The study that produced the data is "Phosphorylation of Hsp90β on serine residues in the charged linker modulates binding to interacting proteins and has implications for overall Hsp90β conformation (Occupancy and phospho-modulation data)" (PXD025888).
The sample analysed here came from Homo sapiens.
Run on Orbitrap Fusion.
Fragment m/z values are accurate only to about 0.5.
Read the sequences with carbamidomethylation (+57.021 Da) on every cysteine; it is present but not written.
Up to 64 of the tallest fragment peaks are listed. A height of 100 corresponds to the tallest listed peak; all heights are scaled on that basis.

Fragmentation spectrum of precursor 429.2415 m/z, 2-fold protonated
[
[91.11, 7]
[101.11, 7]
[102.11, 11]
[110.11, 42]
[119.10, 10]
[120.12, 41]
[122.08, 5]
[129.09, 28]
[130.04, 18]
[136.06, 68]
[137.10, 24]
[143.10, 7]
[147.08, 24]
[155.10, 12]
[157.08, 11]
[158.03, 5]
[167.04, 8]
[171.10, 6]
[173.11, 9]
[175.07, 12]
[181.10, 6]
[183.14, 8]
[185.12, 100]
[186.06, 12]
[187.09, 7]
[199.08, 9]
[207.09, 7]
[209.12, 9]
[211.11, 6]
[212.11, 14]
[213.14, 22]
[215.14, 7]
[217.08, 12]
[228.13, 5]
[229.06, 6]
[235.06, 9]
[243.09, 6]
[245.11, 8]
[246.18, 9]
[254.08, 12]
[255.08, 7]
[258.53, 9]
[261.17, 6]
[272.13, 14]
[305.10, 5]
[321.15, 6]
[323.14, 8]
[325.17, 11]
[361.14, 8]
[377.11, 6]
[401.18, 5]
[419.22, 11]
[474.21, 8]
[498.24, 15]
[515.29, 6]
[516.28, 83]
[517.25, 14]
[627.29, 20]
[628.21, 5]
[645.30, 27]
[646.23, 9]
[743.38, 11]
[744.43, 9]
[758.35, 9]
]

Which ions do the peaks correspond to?
185.12 -> y1+ or a2+, 516.28 -> y4+, 120.12 -> imm. F, 645.30 -> y5+, 213.14 -> b2+, 627.29 -> y5-H2O+, 498.24 -> y4-H2O+, 272.13 -> y2+, 517.25 -> y4+ iso1, 419.22 -> y3+, 646.23 -> y5+ iso1, 758.35 -> y6+, 323.14 -> y5++, 167.04 -> y1-H2O+, 401.18 -> y3-H2O+

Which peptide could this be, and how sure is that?
VIEPFSR[Label:13C(6)15N(4)], 0.99